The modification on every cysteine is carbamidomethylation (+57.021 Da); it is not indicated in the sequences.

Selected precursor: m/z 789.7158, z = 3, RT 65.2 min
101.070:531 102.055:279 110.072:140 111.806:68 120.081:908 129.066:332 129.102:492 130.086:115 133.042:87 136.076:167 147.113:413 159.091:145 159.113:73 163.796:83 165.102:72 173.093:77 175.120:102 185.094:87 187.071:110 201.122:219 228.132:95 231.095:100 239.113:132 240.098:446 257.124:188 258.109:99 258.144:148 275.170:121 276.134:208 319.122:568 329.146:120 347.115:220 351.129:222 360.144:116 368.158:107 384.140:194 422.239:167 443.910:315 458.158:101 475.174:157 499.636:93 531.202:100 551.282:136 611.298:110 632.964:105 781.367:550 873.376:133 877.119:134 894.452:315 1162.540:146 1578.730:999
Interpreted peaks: imm Q = 101.070 | imm E = 102.055 | imm F = 120.081 | y_1-H2O = 129.102 | y_1-NH3 = 130.086 | a_1 = 133.042 | y_1 = 147.113 | imm W = 159.091 | y_2-NH3 = 258.144 | y_2 = 275.170 | a_2 = 319.122 | internal-AEQ = 329.146 | b_2 = 347.115 | y_3 = 422.239 | b_3 = 475.174 | y_4 = 551.282 | y_6 = 781.367 | y_7 = 894.452
Best hit: CWQSLTAEQQQILTEEFQK
P(correct): 0.90
Modifications: only the fixed ones; Formula: C103H159N27O35S; Theoretical neutral mass: 2366.1213 Da; Matched intensity: 49%; Cleavages seen: 8 of 18; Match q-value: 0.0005; Protein: Bacterial extracellular solute-binding protein, family 7 (FUT82_13075, A0A0B7GRG4); Stretches of unproven order: C1-W2, S4-I12, T14-E15

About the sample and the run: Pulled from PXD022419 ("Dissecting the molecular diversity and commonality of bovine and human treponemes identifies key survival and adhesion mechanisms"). Conditions of this sample: material: cell pellet. Enzyme: trypsin. These spectra were measured on Q Exactive.